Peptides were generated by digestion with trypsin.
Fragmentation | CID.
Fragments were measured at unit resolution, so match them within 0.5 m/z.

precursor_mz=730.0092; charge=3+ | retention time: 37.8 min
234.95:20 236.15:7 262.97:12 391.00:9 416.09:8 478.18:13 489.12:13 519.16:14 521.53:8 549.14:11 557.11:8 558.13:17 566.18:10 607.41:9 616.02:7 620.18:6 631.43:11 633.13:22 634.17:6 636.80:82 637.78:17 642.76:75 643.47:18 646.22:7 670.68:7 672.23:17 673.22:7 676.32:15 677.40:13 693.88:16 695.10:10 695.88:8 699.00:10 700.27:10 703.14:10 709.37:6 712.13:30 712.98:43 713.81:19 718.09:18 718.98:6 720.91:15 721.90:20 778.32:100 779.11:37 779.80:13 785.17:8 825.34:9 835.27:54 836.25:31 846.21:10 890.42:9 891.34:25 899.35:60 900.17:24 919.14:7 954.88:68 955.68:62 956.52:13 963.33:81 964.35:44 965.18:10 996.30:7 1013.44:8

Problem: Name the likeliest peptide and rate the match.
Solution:
#1 YVQQNPDEVC(cam)PAGWKPGDK (0.99)

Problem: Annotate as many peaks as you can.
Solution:
- y4, 416.09
- y9++, 478.18
- y10++, 558.13
- y12++, 672.23
- y14++, 778.32
- y15++, 835.27
- y16++, 899.35
- y17++, 963.33
- y17+++, 642.76
- b2, 262.97
- b4, 519.16
- b5, 633.13
- b13-H2O++ or y13-H2O++, 720.91
- b5 isotope, 634.17